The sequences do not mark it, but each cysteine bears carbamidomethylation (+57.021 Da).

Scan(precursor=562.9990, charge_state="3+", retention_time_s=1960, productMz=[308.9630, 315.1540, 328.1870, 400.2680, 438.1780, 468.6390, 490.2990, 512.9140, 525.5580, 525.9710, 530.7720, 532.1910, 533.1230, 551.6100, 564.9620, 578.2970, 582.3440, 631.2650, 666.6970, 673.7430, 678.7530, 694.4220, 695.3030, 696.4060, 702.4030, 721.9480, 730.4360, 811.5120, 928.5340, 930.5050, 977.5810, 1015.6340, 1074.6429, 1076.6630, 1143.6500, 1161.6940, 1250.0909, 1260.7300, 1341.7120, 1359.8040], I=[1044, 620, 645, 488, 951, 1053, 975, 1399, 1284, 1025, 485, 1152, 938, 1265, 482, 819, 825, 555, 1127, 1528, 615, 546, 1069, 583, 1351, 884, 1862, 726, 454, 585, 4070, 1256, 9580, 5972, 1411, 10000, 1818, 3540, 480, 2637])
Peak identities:
y6 696.41
y9 +PAL 977.58
y10 +P 1074.64
y12 +VS 1260.73
y13 +V 1359.80
b3 +VEV 328.19
y11-H2O 1143.65
Best match: VEVVVSPPALHIDLAK (confidence 0.90)
Mods: none
Formula: C78H131N19O22
Precursor error: +2.1 ppm
Matched intensity: 33%
Source protein: Triosephosphate isomerase (AM587_10011904, W2L7W1)
Protein positions: 37-52
Neutral mass: 1685.975 Da
Order not shown by the fragments: V1-V3, V5-S6, P8-L10, H11-K16

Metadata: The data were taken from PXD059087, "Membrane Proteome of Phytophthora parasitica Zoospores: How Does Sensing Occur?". The sample was taken from Phytophthora nicotianae. Conditions of this sample: material: zoospore flagella membrane fraction; time: zoospore stage; medium: V8 liquid medium, then 2% water agar for 7 days, zoospores released in water; extract: membrane-enriched (Mem-PER), SDS-PAGE gel band in-gel tryptic digest. Enzyme used for proteolysis: trypsin. The mass spectrometer was timsTOF Pro.